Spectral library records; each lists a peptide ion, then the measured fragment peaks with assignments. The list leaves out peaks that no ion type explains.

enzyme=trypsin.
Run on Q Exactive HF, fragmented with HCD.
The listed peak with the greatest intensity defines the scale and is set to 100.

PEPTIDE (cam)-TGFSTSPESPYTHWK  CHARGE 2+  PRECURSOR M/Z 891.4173
(1332.612,11) y11
(1231.576,15) y10
(1144.536,50) y9
(918.445,14) y7
(831.418,17) y6
(812.362,13) y14++
(363.167,21) b3
(216.098,76) b2
(198.088,17) b2-H2O
(159.076,16) b1
(147.113,31) y1
(136.076,31) imm Y
(131.081,12) a1
(130.086,22) y1-NH3
(129.103,100) y1-H2O
(120.081,53) imm F
Probability: 85%

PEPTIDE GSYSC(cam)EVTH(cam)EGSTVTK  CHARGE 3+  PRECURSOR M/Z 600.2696
(1016.505,8) y9
(915.458,6) y8
(746.341,19) y13++
(721.373,5) y7
(702.823,12) y12++
(592.333,6) y6
(558.288,5) y10++
(508.757,7) y9++
(458.232,5) y8++
(377.112,6) SC(cam)E internal
(347.230,6) y3
(290.115,6) b3-H2O
(290.082,4) C(cam)E internal
(248.161,20) y2
(248.069,5) SC(cam) internal
(230.149,5) y2-H2O
(201.123,5) VT internal
(147.113,31) y1
(145.061,8) b2
(136.076,100) imm Y
(133.043,4) imm C(cam)
(130.087,23) y1-NH3
(129.103,27) y1-H2O
Probability: 90%